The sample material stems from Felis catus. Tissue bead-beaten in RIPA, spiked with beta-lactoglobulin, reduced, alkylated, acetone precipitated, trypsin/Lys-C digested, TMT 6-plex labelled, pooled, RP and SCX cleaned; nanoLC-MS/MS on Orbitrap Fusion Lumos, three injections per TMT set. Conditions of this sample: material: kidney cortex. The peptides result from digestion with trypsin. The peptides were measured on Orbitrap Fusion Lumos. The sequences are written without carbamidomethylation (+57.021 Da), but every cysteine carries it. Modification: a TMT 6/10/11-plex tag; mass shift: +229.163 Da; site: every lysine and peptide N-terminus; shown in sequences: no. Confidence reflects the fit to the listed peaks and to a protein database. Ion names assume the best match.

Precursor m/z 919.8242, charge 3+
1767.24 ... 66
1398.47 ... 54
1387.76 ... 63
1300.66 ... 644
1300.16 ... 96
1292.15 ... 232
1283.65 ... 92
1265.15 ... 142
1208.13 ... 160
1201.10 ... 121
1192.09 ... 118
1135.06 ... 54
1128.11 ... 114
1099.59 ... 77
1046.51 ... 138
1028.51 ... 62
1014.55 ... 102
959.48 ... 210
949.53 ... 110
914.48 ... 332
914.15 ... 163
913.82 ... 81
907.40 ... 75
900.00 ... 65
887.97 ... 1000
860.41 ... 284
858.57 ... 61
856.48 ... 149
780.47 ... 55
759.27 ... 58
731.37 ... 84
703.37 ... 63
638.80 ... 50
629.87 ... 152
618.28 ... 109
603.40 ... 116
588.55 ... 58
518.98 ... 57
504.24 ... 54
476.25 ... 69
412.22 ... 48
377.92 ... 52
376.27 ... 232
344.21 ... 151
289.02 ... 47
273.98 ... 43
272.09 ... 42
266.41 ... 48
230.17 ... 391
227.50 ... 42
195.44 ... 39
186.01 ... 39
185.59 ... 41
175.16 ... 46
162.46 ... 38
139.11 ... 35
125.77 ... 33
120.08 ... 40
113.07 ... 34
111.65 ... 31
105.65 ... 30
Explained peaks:
y1 +K: 376.27
y3 +NL: 603.40
y8^2+: 629.87
y9 +E: 1387.76
y12^2+ +PNL: 856.48
y13^2+ +S: 900.00
y14^2+ +V: 949.53
b1 +N: 344.21
b2 +C: 504.24
b4 +GG: 618.28
b5 +L: 731.37
b6 +E: 860.41
b7 +V: 959.48
b8 +S: 1046.51
b18^2+: 1135.06
b8-H2O: 1028.51
a2: 476.25
a5: 703.37
p-H2O^3+: 913.82
p-NH3^3+: 914.15
int SPNL: 412.22
whole tag: 230.17
p-NH3^3+ isotope: 914.48
Top candidate: NCGGLEVSPNLEQLREENLK, 99%
Mods: only the fixed ones | Calculated monoisotopic mass: 2756.4533 Da | Intensity explained: 44% | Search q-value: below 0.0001 | Taxon: Felis catus | Measured neutral mass: 2756.451 Da